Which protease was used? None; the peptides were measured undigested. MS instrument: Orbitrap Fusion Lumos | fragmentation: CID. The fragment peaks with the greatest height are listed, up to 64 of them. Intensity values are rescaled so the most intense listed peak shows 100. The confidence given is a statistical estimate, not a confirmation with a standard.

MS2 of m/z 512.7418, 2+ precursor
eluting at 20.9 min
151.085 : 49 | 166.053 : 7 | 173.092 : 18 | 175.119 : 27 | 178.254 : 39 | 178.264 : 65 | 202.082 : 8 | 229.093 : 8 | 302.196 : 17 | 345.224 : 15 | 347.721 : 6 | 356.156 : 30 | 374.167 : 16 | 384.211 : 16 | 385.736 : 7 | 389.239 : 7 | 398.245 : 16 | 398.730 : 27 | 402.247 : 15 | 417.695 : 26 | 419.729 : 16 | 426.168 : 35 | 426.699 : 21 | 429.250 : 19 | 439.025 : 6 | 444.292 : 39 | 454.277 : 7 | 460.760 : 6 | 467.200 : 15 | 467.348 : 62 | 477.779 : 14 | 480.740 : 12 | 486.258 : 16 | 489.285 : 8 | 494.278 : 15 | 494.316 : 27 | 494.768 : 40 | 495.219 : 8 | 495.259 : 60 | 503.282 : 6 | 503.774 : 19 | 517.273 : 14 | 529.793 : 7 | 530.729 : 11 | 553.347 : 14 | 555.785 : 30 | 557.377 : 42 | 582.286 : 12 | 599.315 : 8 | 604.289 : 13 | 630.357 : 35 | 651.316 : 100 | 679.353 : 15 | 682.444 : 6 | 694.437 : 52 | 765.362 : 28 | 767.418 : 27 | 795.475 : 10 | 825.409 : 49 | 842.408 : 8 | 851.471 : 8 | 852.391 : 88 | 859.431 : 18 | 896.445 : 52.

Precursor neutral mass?
First m/z − 1.00728, then × 2: 1023.469 Da.

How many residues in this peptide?
9 residues.

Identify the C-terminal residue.
That is methionine (M).

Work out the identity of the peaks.
166.053 is y1 | 426.168 is y3 | 651.316 is y5 | 765.362 is y6 | 852.391 is y7 | 426.699 is y7²⁺ | 173.092 is b2 | 374.167 is b4 | 599.315 is b6 | 859.431 is b8 | 417.695 is y7-H2O²⁺ | 356.156 is b4-H2O | 582.286 is b6-NH3 | 842.408 is b8-NH3 | 480.740 is prec-CH4SO²⁺

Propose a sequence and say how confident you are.
1) TASNPKPYM[+15.9949] [0.99]

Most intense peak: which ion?
m/z 651.316 = y5; the last 5 residues (PKPYM), charge 1+.